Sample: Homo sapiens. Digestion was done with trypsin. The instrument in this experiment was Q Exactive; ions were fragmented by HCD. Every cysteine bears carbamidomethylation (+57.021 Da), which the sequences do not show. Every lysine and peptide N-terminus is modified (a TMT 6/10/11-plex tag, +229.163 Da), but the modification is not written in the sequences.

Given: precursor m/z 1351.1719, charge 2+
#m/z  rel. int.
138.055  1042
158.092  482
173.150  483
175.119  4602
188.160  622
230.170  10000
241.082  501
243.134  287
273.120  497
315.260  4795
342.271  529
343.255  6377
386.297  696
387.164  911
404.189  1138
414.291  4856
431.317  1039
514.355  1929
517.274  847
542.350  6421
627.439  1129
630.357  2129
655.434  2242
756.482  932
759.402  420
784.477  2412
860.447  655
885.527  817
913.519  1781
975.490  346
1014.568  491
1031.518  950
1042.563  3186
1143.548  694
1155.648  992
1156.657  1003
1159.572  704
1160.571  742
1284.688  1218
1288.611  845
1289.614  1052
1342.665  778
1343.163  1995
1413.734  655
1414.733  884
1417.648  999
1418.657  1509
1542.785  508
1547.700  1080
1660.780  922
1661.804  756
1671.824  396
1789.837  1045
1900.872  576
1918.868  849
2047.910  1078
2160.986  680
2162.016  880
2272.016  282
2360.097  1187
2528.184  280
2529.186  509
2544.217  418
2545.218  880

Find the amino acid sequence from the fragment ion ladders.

From precursor m/z 1351.1719 and charge 2+, the neutral mass comes to 2700.329 Da.

The y series is read from the C-terminus and starts from water plus a proton (19.018):
y1 175.119: +156.101 = R
y3 404.189: +229.070 = possibly D + N (order not shown)
y4 517.274: +113.085 = L/I
y5 630.357: +113.083 = L/I
y6 759.402: +129.045 = E
y7 860.447: +101.045 = T
y9 1031.518: +171.071 = possibly G + N (order not shown)
y10 1159.572: +128.054 = Q
y11 1288.611: +129.039 = E
y12 1417.648: +129.037 = E
Beyond the last y ion, up to the whole peptide (MH+): 1283.69 = unidentified residues

b fragments, read from the N-terminus, starting with one proton (1.007):
b1 343.255: +342.248 = L/I with the terminal +229.16
b2 414.291: +71.036 = A
b3 542.350: +128.059 = Q
b4 655.434: +113.084 = L/I
b5 784.477: +129.043 = E
b6 913.519: +129.042 = E
b7 1042.563: +129.044 = E
b8 1155.648: +113.085 = L/I
b9 1284.688: +129.040 = E
b10 1413.734: +129.046 = E
b11 1542.785: +129.051 = E

Combined: LAQLEEELEEEQ{171.071}TELL{229.070}R. These steps give only the mass of each gap. Read L as L or I.

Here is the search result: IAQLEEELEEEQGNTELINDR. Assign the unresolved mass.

- GN: calculated 171.064, observed 171.071
- ND: calculated 229.070, observed 229.070
Whole peptide: calculated 2700.329 Da, measured 2700.329.

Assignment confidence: 99%
Fragment matches:
| m/z | ion |
|---|---|
| 158.092 | y1-NH3 |
| 175.119 | y1 |
| 230.170 | tag ion |
| 243.134 | int(LE) |
| 273.120 | y2-NH3 |
| 315.260 | a1 |
| 343.255 | b1 |
| 386.297 | a2 |
| 387.164 | y3-NH3 |
| 404.189 | y3 |
| 414.291 | b2 |
| 514.355 | a3 |
| 517.274 | y4 |
| 542.350 | b3 |
| 627.439 | a4 |
| 630.357 | y5 |
| 655.434 | b4 |
| 756.482 | a5 |
| 759.402 | y6 |
| 784.477 | b5 |
| 860.447 | y7 |
| 885.527 | a6 |
| 913.519 | b6 |
| 1014.568 | a7 |
| 1031.518 | y9 |
| 1042.563 | b7 |
| 1155.648 | b8 |
| 1156.657 | b8+i |
| 1159.572 | y10 |
| 1160.571 | y10+i |
| 1284.688 | b9 |
| 1288.611 | y11 |
| 1289.614 | y11+i |
| 1342.665 | p-NH3^2 |
| 1343.163 | p-NH3^2+i |
| 1413.734 | b10 |
| 1414.733 | b10+i |
| 1417.648 | y12 |
| 1418.657 | y12+i |
| 1542.785 | b11 |